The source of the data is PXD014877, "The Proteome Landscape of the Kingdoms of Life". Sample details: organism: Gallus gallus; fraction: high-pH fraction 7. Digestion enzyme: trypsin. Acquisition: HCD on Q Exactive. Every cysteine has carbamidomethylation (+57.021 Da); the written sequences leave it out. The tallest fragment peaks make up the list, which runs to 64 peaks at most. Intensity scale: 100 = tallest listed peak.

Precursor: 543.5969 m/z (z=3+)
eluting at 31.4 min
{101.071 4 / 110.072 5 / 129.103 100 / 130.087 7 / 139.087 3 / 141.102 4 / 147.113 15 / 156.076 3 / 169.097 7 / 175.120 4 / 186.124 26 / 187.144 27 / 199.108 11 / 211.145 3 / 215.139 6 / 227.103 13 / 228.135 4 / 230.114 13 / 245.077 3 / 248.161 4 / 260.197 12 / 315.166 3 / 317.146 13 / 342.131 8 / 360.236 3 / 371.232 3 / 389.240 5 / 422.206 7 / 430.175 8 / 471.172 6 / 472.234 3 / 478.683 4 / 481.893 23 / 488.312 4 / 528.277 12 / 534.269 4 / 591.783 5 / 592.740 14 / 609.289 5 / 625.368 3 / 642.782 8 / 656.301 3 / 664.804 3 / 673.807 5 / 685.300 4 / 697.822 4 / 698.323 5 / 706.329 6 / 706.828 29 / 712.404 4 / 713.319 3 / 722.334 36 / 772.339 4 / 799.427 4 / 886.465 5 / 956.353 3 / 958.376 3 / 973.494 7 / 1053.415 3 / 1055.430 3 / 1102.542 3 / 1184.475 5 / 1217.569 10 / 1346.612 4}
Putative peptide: GKPEDESSSSHVEIK
Estimated confidence: 0.99
Close rivals: none in contention
Chemical formula: C67H109N19O28 | Error: -0.0 ppm | Share of listed intensity explained: 55% | Backbone bonds with an ion: 13 of 14 | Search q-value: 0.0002 | From protein: Family with sequence similarity 129 member A (FAM129A, A0A8V0YCB0) | Location: 1122-1136 | Order taken from the database: G1-K2
Peak labels:
mz,ion
110.072,H immonium
129.103,y1-H2O
130.087,y1-NH3
147.113,y1
169.097,b2-NH3
186.124,b2
260.197,y2
342.131,int. PED
371.232,y3-H2O
389.240,y3
471.172,int. PEDE
481.893,y13+++
488.312,y4
609.289,y11++
625.368,y5
664.804,y12-H2O++
673.807,y12++
685.300,b13++
712.404,y6
722.334,y13++
799.427,y7
886.465,y8
973.494,y9
1102.542,y10
1217.569,y11
1346.612,y12